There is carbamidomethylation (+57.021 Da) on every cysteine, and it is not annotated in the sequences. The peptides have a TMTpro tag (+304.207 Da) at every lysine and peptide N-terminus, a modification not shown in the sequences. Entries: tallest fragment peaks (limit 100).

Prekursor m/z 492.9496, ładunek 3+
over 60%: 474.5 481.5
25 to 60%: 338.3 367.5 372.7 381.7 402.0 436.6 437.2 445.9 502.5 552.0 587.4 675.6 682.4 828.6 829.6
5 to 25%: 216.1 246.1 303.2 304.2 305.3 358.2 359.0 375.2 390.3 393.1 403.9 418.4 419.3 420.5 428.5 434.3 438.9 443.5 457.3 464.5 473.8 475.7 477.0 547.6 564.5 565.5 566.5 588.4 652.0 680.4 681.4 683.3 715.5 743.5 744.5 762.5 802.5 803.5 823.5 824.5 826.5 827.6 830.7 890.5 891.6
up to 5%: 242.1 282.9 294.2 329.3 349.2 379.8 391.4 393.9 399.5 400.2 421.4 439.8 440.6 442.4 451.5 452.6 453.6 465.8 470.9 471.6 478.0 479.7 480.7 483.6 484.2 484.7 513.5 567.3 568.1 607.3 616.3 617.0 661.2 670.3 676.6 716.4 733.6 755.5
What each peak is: 246.1: y2; 375.2: y3; 474.5: y4; 587.4: y5; 715.5: y6; 802.5: y7; 402.0: y7++; 434.3: b1; 547.6: b2; 675.6: b3; 338.3: b3++; 762.5: b4; 890.5: b5; 445.9: b5++; 502.5: b6++; 552.0: b7++; 358.2: y6++ or y3-NH3; 588.4: y5 isotope; 676.6: b3 isotope; 716.4: y6 isotope; 803.5: y7 isotope; 891.6: b5 isotope
Interpretation: ELQSQIVEAR, very strong
Calculated mass: 1475.8268 Da
Precursor error: +0.1 ppm
Matched intensity: 39%
Organism: Mus musculus
Observed mass: 1475.827 Da
Order taken from the database: A9-R10

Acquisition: Sample species: Mus musculus. Recorded for this sample: material: retina; mixed conditions: nine mouse strains at 4, 12 and 18 months, both sexes, plus pooled carrier channel. Protease for the digest: trypsin. Run on Orbitrap Eclipse, fragmented with CID. MS2 resolution: low (0.5 m/z tolerance).